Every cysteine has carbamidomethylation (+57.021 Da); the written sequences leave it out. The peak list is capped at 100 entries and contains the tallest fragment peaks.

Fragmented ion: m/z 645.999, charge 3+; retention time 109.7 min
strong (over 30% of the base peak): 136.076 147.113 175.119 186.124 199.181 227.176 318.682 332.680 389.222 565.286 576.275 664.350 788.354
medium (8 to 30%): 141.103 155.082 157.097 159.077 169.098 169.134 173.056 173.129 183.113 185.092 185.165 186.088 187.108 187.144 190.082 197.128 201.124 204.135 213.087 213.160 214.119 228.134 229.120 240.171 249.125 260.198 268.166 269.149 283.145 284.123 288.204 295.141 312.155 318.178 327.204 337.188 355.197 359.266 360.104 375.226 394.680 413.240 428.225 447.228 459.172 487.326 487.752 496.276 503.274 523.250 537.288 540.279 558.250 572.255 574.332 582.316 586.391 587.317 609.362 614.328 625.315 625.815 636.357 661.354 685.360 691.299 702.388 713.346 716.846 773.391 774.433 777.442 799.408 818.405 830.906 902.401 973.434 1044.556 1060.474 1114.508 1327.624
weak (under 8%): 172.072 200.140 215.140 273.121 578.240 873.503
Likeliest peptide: LLADPVPGISANPDESNAR
Match probability: 99%
Formula: C82H134N24O30 | Theoretical neutral mass: 1934.9698 Da | Explained intensity: 28% | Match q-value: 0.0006 | Source protein: Ubiquitin-conjugating enzyme E2 13 (ubc-13, Q95XX0) | Residues the ladder does not order: A3-D4, P5-V6, P7-I9, S16-A18
Assignments: 175.12 y(1) | 199.18 a(2) | 227.18 b(2) | 268.17 int(PGI) | 273.12 int(SAN) | 284.12 int(ADP) | 312.16 int(DPV) | 355.20 int(PGIS) | 394.68 y(7)^2 | 413.24 b(4) | 447.23 y(4) | 540.28 int(PGISAN) | 576.28 y(5) | 609.36 b(6) | 691.30 y(6) | 788.35 y(7) | 902.40 y(8) | 973.43 y(9) | 1060.47 y(10) | 1327.62 y(13)

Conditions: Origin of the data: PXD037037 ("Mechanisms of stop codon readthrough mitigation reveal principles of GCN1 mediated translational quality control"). The study covers Caenorhabditis elegans and Homo sapiens. The protein sample was treated with trypsin for digestion. Data were collected with HCD fragmentation on Q Exactive HF.